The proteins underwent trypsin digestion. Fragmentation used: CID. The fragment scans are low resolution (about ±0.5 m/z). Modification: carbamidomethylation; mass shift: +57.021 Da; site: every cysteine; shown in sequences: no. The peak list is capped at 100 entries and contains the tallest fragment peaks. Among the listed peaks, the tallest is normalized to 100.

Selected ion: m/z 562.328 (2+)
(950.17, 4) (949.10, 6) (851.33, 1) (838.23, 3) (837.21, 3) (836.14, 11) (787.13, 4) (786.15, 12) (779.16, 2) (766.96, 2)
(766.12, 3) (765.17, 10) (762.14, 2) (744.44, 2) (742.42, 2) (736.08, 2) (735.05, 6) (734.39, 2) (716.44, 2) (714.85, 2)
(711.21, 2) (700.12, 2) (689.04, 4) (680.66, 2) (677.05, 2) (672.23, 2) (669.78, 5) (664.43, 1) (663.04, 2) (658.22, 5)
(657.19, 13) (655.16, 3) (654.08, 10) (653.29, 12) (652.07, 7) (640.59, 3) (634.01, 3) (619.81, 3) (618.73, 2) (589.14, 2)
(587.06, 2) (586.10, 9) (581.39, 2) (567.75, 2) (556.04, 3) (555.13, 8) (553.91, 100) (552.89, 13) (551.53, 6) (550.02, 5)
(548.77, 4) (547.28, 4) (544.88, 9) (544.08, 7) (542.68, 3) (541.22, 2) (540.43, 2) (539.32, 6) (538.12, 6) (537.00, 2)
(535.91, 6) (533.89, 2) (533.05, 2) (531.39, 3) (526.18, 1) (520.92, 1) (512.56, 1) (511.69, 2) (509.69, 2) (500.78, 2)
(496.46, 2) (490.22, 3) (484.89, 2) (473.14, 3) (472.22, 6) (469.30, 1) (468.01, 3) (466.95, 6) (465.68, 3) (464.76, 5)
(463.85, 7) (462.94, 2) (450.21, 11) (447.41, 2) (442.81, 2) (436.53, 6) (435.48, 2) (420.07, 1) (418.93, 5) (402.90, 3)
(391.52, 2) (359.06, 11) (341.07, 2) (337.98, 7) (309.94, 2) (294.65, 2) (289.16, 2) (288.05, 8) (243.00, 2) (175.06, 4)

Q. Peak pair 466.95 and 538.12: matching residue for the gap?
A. Gap 71.17: alanine (A), residue mass 71.04.

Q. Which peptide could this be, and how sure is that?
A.
1. [Gln->pyro-Glu]-QIIEANLALR: 99%

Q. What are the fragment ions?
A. 553.91: parent-NH3^2+, 552.89: parent-H2O^2+, 657.19: y6, 786.15: y7, 836.14: b8, 359.06: y3, 450.21: y8^2+ or b4-NH3, 765.17: b7, 586.10: y5, 288.05: y2, 652.07: b6, 337.98: b3, 466.95: b4, 472.22: y4, 538.12: b5, 658.22: y6 13C, 787.13: y7 13C, 175.06: y1, 837.21: b8 13C, 634.01: b6-H2O, 766.12: b7 13C, 473.14: y4 13C, 309.94: a3, 587.06: y5 13C